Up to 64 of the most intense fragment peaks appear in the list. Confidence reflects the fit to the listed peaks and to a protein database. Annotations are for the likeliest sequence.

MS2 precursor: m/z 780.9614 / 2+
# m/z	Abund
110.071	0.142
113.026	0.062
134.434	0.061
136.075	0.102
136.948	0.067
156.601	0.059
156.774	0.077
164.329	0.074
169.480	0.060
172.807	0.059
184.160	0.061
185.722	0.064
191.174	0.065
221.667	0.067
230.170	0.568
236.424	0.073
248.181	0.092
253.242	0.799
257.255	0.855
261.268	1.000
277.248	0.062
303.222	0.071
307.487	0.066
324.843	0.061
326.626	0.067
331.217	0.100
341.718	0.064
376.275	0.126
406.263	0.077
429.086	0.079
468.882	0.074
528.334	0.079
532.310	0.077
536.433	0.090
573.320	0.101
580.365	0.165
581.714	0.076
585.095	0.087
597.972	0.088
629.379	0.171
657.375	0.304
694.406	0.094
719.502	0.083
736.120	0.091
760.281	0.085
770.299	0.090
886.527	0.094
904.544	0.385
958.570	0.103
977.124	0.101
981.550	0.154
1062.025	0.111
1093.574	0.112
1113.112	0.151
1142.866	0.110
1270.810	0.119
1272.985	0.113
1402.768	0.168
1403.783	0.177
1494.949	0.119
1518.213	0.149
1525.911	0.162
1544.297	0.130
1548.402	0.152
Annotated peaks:
y1 376.28
y3 580.37
y4 694.41
y6 904.54
b1 331.22
b5 657.38
b8 981.55
a1 303.22
a5 629.38
cleaved tag 230.17
Peptide: (+229.16)-TGPATPLNFGK(+229.16)
Confidence in the match: 90%
PTMs: a TMT 6/10/11-plex tag on the N-terminus and a TMT 6/10/11-plex tag on K11 | Calculated monoisotopic mass: 1559.9077 Da | Explained intensity: 22% | Residues whose order the peaks leave open: G2-T5, P6-L7, F9-G10

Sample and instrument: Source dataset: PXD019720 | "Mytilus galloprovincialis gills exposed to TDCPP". The specimen is from Mytilus galloprovincialis. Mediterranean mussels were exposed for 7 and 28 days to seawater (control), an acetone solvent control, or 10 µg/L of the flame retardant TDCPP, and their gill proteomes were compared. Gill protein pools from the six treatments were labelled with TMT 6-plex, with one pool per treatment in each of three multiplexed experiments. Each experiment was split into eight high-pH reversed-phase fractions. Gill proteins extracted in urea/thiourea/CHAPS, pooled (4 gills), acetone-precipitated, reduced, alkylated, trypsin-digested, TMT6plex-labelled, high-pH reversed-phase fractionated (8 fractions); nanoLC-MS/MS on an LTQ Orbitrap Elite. The sample: run type: fraction series; material: gills; mixed conditions: control, solvent control (acetone) and TDCPP 10 µg/L at 7 and 28 days; extract: high pH reversed-phase peptide fraction; fraction: fraction 7. Digestion protease: trypsin. Recorded on LTQ Orbitrap Elite.